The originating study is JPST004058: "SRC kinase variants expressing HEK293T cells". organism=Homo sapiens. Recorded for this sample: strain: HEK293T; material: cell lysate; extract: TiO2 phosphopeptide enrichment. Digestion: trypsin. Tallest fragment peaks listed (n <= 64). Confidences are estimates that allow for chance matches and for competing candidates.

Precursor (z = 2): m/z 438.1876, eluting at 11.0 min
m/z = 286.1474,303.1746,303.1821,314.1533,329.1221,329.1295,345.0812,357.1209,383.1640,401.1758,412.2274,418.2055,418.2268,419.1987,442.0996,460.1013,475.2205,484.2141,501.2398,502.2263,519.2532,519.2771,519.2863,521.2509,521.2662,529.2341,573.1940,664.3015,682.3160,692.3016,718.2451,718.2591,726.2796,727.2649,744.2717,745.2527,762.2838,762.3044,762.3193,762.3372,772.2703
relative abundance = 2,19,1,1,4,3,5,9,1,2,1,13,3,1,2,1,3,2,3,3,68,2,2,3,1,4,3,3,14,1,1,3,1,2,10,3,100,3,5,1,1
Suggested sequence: IY[Phospho]TDAGR
How sure: very strong
Mods: phosphorylation on Y2
Monoisotopic mass: 874.3586 Da
Precursor mass error: +2.3 ppm
Matched intensity: 77%
Precursor neutral mass: 874.361 Da
What each peak is:
ion	m/z
y6	762.2838
y5	519.2532
y3	303.1746
y4	418.2055
y6-H2O	744.2717
b2	357.1209
y5-NH3	502.2263
y5-H2O	501.2398
y6-NH3	745.2527
b4	573.1940
a2	329.1295
y3-NH3	286.1474
y4-NH3	401.1758